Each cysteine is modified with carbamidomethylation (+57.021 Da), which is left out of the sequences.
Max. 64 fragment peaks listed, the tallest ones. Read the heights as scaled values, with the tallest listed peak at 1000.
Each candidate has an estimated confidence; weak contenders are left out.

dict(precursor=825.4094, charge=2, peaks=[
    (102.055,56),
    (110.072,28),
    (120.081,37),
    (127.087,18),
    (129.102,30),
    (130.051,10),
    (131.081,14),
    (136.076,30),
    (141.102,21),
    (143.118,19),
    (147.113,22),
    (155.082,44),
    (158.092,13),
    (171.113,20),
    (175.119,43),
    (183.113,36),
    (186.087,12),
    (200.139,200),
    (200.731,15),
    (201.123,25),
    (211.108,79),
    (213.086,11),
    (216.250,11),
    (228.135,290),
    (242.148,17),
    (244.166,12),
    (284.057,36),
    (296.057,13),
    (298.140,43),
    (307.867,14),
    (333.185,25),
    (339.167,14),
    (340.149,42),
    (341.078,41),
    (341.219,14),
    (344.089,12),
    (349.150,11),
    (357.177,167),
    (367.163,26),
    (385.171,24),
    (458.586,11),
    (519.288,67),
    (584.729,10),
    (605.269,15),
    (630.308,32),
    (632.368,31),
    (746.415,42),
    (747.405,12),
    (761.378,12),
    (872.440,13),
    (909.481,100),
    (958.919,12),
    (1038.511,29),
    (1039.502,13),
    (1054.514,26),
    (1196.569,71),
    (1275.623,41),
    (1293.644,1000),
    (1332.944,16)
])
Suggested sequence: NLEPGTEYNLSVSAR
Certainty: confident
Mods: none | Monoisotopic mass: 1648.8057 Da | Matched intensity: 79% | Backbone bonds with an ion: 10 of 14 | Source protein: Collagen alpha-1(XII) chain (col12a1b, A0A8M6YUY1) | Position in protein: 873-887 | Measured neutral mass: 1648.804 Da | Order not shown by the fragments: N1-L2, G5-T6, S11-V12, S13-A14
Identified fragments: {"102.06": "immonium E", "127.09": "int(PG-CO)", "136.08": "immonium Y", "155.08": "int(PG)", "158.09": "y1-NH3", "175.12": "y1", "183.11": "int(LS-H2O)", "200.14": "a2", "201.12": "int(LS)", "211.11": "b2-NH3", "228.14": "b2", "333.19": "y3", "339.17": "b3-H2O", "340.15": "b3-NH3", "357.18": "b3", "385.17": "int(EPGT)", "519.29": "y5", "632.37": "y6", "746.42": "y7", "909.48": "y8", "1038.51": "y9", "1196.57": "y11", "1275.62": "y12-H2O", "1293.64": "y12"}

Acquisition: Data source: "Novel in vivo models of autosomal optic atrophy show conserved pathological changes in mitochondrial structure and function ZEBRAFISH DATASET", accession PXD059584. The sample was sourced from Danio rerio. Sample conditions: material: larval heads. Protease: trypsin. Analysis was carried out on Q Exactive. Fragment m/z values are singly charged equivalents where a charge could be assigned, and as recorded otherwise.